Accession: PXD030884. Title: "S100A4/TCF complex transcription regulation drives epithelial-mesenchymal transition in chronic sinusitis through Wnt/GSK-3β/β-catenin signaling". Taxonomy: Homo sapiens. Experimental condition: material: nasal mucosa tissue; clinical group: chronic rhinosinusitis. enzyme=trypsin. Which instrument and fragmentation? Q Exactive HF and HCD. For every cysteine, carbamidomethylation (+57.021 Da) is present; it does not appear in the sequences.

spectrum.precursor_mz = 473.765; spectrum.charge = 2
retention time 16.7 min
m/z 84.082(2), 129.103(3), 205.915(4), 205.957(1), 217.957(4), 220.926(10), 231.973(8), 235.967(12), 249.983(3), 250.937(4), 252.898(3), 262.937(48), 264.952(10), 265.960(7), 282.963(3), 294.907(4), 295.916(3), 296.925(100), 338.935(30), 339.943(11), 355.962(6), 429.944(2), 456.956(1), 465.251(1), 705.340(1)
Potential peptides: {"KIDAAVSDK": "60%"}
Peak identities:
- imm(K-NH3), 84.082
- y1-H2O, 129.103
- p-NH3++, 465.251
- y7, 705.340